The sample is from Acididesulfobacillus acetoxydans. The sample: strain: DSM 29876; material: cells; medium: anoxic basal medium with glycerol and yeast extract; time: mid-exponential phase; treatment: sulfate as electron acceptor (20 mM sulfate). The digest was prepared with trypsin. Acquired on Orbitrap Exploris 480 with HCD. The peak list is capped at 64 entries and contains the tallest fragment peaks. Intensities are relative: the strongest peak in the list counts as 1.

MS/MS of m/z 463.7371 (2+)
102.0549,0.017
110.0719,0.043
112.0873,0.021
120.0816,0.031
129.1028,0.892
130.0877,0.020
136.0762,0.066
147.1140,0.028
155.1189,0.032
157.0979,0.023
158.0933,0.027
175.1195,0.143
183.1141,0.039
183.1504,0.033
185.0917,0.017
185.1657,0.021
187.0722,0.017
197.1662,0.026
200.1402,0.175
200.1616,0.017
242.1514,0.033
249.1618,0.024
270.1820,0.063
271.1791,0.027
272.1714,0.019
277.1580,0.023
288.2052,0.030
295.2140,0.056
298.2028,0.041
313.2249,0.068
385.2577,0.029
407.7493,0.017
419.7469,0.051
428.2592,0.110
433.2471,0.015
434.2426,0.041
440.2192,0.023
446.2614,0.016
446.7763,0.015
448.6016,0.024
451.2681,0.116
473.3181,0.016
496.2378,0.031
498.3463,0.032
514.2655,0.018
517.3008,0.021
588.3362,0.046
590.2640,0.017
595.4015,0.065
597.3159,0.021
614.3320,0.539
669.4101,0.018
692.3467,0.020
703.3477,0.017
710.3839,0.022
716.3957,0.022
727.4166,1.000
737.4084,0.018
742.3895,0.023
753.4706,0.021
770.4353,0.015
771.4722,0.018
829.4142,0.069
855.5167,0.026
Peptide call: PSFVYADK
Assignment confidence: highly likely, 90%
Modified residues: none
Matched intensity: 26%
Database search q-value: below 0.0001
Source protein: Adenylyl-sulfate reductase (DEACI_0464, A0A8S0Y1R2)
Location: 2-9
Ions assigned:
- 147.1140: y1
- 496.2378: y4
- 742.3895: y6
- 829.4142: y7
- 185.0917: b2
- 129.1028: y1-H2O
- 130.0877: y1-NH3
- 157.0979: a2
- 120.0816: F immonium
- 136.0762: Y immonium
Likely interfering peptide: AKLYYLR (2+, m/z 463.78): y1 175.1195, b2 200.1402, y2 288.2052, b3 313.2249, y3 451.2681, y4 614.3320, y5 727.4166, y6 855.5167